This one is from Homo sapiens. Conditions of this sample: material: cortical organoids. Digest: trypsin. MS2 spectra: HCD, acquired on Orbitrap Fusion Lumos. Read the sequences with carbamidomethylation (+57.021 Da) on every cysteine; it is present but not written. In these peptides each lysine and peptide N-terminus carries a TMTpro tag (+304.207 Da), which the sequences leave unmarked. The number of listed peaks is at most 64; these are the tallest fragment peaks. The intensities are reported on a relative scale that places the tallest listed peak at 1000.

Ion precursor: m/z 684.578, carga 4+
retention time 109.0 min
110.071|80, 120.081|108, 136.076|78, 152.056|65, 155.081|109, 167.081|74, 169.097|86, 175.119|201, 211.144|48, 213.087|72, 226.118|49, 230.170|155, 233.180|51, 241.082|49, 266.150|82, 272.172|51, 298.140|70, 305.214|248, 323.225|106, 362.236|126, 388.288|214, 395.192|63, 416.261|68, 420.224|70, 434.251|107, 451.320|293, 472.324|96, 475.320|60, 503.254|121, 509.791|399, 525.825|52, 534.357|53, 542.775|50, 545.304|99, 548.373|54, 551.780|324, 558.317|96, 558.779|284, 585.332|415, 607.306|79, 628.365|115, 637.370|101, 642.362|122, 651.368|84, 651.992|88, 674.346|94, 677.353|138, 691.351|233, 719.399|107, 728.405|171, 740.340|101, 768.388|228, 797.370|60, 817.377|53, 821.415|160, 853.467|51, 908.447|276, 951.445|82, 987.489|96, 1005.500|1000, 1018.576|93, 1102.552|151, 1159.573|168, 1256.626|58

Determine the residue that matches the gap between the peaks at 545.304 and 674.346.
It works out to 129.042, which fits glutamate (E) (residue mass 129.043).

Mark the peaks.
120.081 immonium F
155.081 internal-PG
169.097 internal-PA
175.119 y1
226.118 internal-APG
266.150 internal-PPA
305.214 intact tag
362.236 b1
416.261 y3
420.224 internal-PPAPG
503.254 y8 2+
542.775 y9-H2O 2+
545.304 y4
551.780 y9 2+
558.779 b8-H3PO4 2+
585.332 b4-H3PO4
607.306 b9-H3PO4 2+
674.346 y5
691.351 b11-H3PO4 2+
740.340 b11 2+
768.388 b13-H3PO4 2+
817.377 b13 2+
821.415 y6
908.447 y7
987.489 y8-H2O
1005.500 y8
1102.552 y9
1159.573 y10
1256.626 y11

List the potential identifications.
GPGS(ph)PPRT(ph)PPAPGPPSFEEQLR (99%)

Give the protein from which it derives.
Ankyrin repeat domain-containing protein 13D (ANKRD13D, Q6ZTN6), residues 549 to 570.

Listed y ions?
y1, y3, y4, y5, y6, y7, y8, y9, y10 and y11.